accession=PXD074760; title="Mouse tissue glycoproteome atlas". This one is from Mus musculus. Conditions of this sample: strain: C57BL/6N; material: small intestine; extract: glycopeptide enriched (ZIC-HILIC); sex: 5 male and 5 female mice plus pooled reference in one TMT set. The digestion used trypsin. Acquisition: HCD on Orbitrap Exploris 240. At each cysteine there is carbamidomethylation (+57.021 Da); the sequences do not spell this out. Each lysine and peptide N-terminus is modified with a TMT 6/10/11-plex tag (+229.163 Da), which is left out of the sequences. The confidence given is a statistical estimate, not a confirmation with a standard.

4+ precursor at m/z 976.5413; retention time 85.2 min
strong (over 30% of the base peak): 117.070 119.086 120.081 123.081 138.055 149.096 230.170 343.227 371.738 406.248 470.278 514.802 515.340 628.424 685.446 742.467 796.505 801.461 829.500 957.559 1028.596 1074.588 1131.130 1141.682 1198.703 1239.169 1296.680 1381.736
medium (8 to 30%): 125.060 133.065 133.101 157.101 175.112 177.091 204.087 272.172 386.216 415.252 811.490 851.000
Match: LATLGGSQALGLDSEIGNFEVGKEFDALLINPR - 0.99
PTMs: only the fixed ones; Calculated mass: 3902.1195 Da; Bonds covered: 18 of 32; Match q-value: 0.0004; Protein match: Guanine deaminase (Gda, Q9R111); Protein positions: 371-403; Precursor neutral mass: 3902.136 Da
Matched peaks:
y2: 272.172
y3: 386.216
y7: 796.505
y12++: 801.461
y13++: 851.000
y17++: 1074.588
y18++: 1131.130
y20++: 1239.169
y21++: 1296.680
y23++: 1381.736
b3: 515.340
b4: 628.424
b5: 685.446
b6: 742.467
b7: 829.500
b8: 957.559
b9: 1028.596
b10: 1141.682
b11: 1198.703
b7-H2O: 811.490
immonium F: 120.081
intact tag: 230.170